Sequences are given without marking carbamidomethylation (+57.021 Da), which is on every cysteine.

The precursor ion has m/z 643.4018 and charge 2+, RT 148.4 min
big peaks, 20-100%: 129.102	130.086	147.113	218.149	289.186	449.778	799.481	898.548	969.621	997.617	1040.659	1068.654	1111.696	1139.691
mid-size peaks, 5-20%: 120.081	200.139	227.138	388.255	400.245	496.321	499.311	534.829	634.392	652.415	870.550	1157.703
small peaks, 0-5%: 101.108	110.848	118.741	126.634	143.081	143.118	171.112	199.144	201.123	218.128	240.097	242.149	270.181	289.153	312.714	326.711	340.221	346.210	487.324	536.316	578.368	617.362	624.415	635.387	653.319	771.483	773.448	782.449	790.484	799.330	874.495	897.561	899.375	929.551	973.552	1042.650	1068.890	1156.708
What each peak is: 147.113 y1 +K, 218.149 y2 +A, 289.186 y3 +A, 388.255 y4 +V, 487.324 y5 +V, 634.392 y6 +F, 790.484 y8 +GV, 227.138 b2 +[Acetyl]-AL, 340.221 b3 +L, 496.321 b4 +R, 652.415 b6 +GV, 326.711 b6^2+, 799.481 b7 +F, 400.245 b7^2+, 898.548 b8 +V, 449.778 b8^2+, 997.617 b9 +V, 499.311 b9^2+, 1068.654 b10 +A, 534.829 b10^2+, 1139.691 b11 +A, 129.102 y1-18, 130.086 y1-17, 200.139 y2-18, 201.123 y2-17, 617.362 y6-17, 773.448 y8-17, 929.551 y9-17, 578.368 y11-17^2+, 536.316 b5-17, 635.387 b6-17, 782.449 b7-17, 199.144 a2, 624.415 a6, 771.483 a7, 870.550 a8, 969.621 a9, 1040.659 a10, 1111.696 a11, 143.081 int. AA, 143.118 int. VA-28, 171.112 int. VA, 242.149 int. VAA, 270.181 int. VVA, 346.210 int. VFV, 101.108 imm(K), 120.081 imm(F)
Interpretation: [Acetyl]-ALLRGVFVVAAK (prob. 99%)
Explained intensity: 95%
Bonds covered: 9 of 11
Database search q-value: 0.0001
Protein: 3-ketoacyl-CoA thiolase, mitochondrial (ACAA2, P42765)
Species: Homo sapiens
Observed mass: 1284.789 Da
Residues whose order the peaks leave open: A1-L2, G5-V6

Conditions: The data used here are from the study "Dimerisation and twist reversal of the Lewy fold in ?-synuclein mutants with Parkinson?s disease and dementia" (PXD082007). Sample: Homo sapiens. Recorded for this sample: material: brain; extract: sarkosyl-insoluble fraction; method: label-free LC-MS/MS, Q Exactive Plus. The protein sample was treated with trypsin for digestion. Fragmented by HCD.